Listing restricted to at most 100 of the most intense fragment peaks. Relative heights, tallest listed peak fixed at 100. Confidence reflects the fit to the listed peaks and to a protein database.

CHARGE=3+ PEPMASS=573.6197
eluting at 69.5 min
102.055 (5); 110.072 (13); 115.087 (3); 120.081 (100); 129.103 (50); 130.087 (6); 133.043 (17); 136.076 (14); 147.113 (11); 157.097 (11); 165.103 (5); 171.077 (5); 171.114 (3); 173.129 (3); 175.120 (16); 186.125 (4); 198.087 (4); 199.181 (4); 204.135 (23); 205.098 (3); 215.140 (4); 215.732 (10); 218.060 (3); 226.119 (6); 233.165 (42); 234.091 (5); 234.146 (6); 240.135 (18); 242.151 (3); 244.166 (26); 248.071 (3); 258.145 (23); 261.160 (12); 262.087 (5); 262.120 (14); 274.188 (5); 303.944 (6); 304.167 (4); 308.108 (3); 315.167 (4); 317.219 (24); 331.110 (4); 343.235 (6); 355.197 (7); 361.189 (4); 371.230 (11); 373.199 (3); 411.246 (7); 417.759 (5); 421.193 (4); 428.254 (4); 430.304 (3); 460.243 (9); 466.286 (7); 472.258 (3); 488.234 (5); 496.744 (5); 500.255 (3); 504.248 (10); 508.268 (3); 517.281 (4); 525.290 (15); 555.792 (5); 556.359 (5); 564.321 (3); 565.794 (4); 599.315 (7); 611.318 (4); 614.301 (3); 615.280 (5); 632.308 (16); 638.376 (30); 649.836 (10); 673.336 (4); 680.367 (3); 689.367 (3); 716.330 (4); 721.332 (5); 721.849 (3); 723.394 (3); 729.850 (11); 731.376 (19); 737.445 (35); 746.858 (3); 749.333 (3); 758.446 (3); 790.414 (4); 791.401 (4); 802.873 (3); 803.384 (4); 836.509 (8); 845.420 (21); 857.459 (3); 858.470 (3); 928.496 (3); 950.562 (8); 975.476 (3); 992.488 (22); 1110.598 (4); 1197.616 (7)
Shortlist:
  LFC(cam)TSC(cam)NVVLNHVR (99%)
Mods: carbamidomethylation on C3 and carbamidomethylation on C6
Error: -1.1 ppm
Bonds covered: 13 of 13
Taxon: Mus musculus
Stretches of unproven order: none
Peaks accounted for: 110.072 imm(H) | 120.081 imm(F) | 133.043 imm(C(cam)) | 175.120 y1 | 233.165 a2 | 261.160 b2 | 274.188 y2 | 411.246 y3 | 421.193 b3 | 508.268 y4-NH3 | 525.290 y4 | 555.792 y9++ | 599.315 y10++ | 638.376 y5 | 649.836 y11++ | 721.332 y12-NH3++ | 729.850 y12++ | 737.445 y6 | 803.384 y13++ | 836.509 y7 | 950.562 y8 | 1110.598 y9 | 1197.616 y10

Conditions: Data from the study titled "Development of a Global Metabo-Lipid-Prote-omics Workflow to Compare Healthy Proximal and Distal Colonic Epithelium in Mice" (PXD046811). Sample from Mus musculus. Sample conditions: genotype: wild type; health: healthy. The sample was digested using trypsin. Instrument: Q Exactive HF-X; fragmentation: HCD.